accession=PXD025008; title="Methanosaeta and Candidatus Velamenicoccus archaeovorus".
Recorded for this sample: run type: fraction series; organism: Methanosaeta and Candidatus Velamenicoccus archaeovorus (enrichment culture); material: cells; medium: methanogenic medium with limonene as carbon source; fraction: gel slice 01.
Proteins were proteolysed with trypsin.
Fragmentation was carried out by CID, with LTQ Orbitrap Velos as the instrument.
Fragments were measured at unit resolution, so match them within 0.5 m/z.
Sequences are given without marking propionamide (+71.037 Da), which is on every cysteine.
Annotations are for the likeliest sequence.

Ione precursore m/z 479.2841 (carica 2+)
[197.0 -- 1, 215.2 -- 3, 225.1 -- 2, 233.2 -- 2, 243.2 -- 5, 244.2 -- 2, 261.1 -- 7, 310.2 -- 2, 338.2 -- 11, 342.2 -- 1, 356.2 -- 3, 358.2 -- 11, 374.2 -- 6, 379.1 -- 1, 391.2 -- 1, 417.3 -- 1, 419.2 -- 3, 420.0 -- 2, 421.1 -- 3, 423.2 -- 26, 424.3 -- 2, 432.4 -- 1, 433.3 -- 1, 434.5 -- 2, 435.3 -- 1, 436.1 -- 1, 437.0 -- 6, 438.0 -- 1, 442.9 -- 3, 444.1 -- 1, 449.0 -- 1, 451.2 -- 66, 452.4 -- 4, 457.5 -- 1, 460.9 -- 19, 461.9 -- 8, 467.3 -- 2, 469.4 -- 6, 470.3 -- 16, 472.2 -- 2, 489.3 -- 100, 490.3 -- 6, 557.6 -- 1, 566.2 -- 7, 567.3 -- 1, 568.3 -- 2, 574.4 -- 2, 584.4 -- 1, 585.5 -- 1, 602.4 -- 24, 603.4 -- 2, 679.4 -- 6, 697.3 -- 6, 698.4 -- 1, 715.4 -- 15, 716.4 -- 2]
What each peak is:
215.2  a2
261.1  y2
338.2  b3-18
356.2  b3
358.2  y6^2
374.2  y3
451.2  b4-18
452.4  b4-18+i
469.4  b4
470.3  precursor-18^2
489.3  y4
490.3  y4+i
602.4  y5
603.4  y5+i
679.4  b6-18
715.4  y6
716.4  y6+i
Ranked matches:
#1 ELLIDINK	99%
Precursor error: -0.6 ppm; Explained intensity: 69%; Bond coverage: 5 of 7; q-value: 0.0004; Measured neutral mass: 956.554 Da